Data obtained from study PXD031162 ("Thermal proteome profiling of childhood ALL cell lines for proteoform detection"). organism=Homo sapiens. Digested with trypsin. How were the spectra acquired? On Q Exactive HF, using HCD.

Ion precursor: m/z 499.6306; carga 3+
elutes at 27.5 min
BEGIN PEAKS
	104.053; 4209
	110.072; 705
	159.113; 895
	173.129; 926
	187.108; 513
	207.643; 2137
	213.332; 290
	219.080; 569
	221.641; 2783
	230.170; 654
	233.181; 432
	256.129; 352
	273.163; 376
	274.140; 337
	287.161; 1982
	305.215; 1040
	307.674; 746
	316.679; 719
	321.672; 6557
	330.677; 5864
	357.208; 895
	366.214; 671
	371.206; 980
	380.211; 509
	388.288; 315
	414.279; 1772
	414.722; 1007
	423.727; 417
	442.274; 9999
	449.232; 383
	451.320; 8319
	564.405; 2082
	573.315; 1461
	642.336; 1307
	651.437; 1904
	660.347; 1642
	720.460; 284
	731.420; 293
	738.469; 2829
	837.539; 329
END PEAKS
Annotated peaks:
104.053 → immonium M
110.072 → immonium H
159.113 → internal SV-CO
187.108 → internal SV
219.080 → internal MS
221.641 → b1²⁺
256.129 → internal SVS-H2O
274.140 → internal SVS
287.161 → b2²⁺
305.215 → intact tag
321.672 → b3-H2O²⁺
330.677 → b3²⁺
371.206 → b4-H2O²⁺
380.211 → b4²⁺
414.279 → a1
414.722 → b5-H2O²⁺
423.727 → b5²⁺
442.274 → b1
451.320 → y1
564.405 → y2
573.315 → b2
642.336 → b3-H2O
651.437 → y3
660.347 → b3
720.460 → y4-H2O
738.469 → y4
837.539 → y5
Hits:
#1 (+304.21)-HMSVSSIK(+304.21), probability 0.99
Mods: a TMTpro tag on the N-terminus and a TMTpro tag on K8; Molecular formula: C53[13C]14H115N13[15N]4O18S; Monoisotopic mass: 1495.8678 Da; Mass error: +1.5 ppm; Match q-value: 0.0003; Protein: Replication protein A 32 kDa subunit (RPA2, P15927); Residues: 236-243; Protein's organism: Homo sapiens; Measured neutral mass: 1495.870 Da